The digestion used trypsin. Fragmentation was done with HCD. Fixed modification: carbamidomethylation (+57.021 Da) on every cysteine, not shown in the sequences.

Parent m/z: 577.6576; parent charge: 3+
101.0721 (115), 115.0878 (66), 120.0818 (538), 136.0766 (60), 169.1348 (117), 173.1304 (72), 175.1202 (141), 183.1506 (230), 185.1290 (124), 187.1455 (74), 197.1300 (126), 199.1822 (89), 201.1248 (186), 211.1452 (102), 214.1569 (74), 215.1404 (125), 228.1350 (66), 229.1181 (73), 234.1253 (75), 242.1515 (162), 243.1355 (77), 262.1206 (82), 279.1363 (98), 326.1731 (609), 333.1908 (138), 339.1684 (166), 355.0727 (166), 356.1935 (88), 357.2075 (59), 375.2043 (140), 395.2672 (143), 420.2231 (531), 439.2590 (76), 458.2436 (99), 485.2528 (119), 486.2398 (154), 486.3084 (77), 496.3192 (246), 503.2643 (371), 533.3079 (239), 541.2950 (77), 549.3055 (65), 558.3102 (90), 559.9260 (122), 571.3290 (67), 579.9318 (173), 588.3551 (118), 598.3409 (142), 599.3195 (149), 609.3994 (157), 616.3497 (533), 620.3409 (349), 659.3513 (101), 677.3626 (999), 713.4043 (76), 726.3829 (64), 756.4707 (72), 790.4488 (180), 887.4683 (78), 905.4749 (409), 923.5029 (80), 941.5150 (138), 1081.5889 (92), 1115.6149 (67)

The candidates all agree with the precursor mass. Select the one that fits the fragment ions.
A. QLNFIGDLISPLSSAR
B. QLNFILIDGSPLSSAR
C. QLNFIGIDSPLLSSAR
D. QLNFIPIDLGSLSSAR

Final answer: D, QLNFIPIDLGSLSSAR.

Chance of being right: 0.99
Explained peaks: 175.1202 -> y(1), 333.1908 -> y(3), 420.2231 -> y(4), 533.3079 -> y(5), 620.3409 -> y(6), 677.3626 -> y(7), 790.4488 -> y(8), 905.4749 -> y(9), 1115.6149 -> y(11), 558.3102 -> y(11)²⁺, 242.1515 -> b(2), 356.1935 -> b(3), 503.2643 -> b(4), 616.3497 -> b(5), 713.4043 -> b(6), 941.5150 -> b(8), 659.3513 -> y(7)-H2O, 887.4683 -> y(9)-H2O, 549.3055 -> y(11)-H2O²⁺, 339.1684 -> b(3)-NH3, 485.2528 -> b(4)-H2O, 486.2398 -> b(4)-NH3, 598.3409 -> b(5)-H2O, 599.3195 -> b(5)-NH3, 923.5029 -> b(8)-H2O, 101.0721 -> a(1), 214.1569 -> a(2), 588.3551 -> a(5), 173.1304 -> internal-SL-CO, 183.1506 -> internal-IP-CO, 201.1248 -> internal-SL, 211.1452 -> internal-IP, 228.1350 -> internal-LN, 229.1181 -> internal-ID, 234.1253 -> internal-NF-CO, 262.1206 -> internal-NF, 326.1731 -> internal-PID, 375.2043 -> internal-LNF, 439.2590 -> internal-IPID, 120.0818 -> Imm-F